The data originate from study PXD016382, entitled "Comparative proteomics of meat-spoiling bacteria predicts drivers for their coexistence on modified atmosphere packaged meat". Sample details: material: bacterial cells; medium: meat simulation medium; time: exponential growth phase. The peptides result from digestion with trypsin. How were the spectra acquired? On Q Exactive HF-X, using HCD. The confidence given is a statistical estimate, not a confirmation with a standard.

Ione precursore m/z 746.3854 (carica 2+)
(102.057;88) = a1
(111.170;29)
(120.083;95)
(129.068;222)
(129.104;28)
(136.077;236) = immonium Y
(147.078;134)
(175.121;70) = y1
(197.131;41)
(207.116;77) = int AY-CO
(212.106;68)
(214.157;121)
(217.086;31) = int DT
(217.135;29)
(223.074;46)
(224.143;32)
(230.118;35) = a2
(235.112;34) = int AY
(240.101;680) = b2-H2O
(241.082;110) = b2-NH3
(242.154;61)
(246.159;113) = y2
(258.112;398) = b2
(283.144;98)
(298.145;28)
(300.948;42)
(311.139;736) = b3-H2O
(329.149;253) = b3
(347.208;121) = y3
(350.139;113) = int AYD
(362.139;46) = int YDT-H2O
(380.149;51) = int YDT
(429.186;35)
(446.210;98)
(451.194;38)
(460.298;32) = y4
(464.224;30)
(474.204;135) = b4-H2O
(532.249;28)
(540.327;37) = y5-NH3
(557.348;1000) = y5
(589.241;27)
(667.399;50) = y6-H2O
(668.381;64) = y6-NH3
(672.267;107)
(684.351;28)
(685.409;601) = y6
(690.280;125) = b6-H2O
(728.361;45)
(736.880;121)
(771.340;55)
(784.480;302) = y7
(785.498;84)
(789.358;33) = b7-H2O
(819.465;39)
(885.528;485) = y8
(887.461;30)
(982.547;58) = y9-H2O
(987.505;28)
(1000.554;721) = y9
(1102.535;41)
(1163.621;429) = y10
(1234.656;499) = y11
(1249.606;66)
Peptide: EQAYDTVQPLTAR (confident, 99%)
Modifications: none | Elemental formula: C64H102N18O23 | Precursor mass error: +13.2 ppm | Intensity explained: 80% | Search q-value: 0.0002